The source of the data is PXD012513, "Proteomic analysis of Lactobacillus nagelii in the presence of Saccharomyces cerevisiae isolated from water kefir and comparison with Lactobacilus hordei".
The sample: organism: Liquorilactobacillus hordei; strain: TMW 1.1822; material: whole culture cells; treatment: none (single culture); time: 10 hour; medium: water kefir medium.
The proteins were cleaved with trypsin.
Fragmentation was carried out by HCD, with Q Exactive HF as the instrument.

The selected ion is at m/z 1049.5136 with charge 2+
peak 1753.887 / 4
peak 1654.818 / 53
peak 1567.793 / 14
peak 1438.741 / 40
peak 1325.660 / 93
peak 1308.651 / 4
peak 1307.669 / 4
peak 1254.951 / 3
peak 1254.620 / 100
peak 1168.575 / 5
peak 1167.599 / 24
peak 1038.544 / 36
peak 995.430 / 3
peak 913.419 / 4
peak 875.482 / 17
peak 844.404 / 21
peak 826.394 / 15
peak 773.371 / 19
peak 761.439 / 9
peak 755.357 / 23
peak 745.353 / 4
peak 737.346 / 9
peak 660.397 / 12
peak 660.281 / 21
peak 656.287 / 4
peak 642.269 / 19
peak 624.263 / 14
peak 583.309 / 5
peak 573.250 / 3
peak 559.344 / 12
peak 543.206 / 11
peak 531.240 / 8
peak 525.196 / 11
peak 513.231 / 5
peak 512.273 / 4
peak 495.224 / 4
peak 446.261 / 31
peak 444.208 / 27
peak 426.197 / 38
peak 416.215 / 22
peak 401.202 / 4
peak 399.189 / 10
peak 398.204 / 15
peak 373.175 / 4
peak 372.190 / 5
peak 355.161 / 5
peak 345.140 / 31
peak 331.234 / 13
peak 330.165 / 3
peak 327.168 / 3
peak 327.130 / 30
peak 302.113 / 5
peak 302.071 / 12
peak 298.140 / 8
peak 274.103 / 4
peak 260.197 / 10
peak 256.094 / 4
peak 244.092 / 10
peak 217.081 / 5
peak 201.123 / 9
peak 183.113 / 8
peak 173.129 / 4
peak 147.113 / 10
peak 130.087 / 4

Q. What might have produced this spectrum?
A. AGDTVSELASEYNTTIDAIK
ID confidence: 0.99

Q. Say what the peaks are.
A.
y1-NH3: 130.087
y1: 147.113
TV-CO internal: 173.129
TV-H2O internal: 183.113
TV internal: 201.123
DT internal: 217.081
b3: 244.092
GDT-H2O internal: 256.094
y2: 260.197
GDT internal: 274.103
b4-H2O: 327.130
SEL internal: 330.165
y3: 331.234
b4: 345.140
SELA internal: 401.202
a5: 416.215
b5-H2O: 426.197
b5: 444.208
y4: 446.261
b6-H2O: 513.231
b6: 531.240
y5: 559.344
b7-H2O: 642.269
b7: 660.281
y6: 660.397
b8-H2O: 755.357
y7: 761.439
b8: 773.371
b9-H2O: 826.394
b9: 844.404
y8: 875.482
b10-H2O: 913.419
y9: 1038.544
y10: 1167.599
y11: 1254.620
y12: 1325.660
y13: 1438.741
y14: 1567.793
y15: 1654.818
y16: 1753.887

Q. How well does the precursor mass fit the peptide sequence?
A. By calculation the m/z is 1049.5130, which means an error of +0.6 ppm.

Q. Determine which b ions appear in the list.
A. b3, b4, b5, b6, b7, b8 and b9.

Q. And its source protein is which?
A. Peptidoglycan-binding protein LysM (BSQ49_02250, A0A3Q8CJR3, Liquorilactobacillus hordei), residues 33 to 52.

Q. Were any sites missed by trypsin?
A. No, none.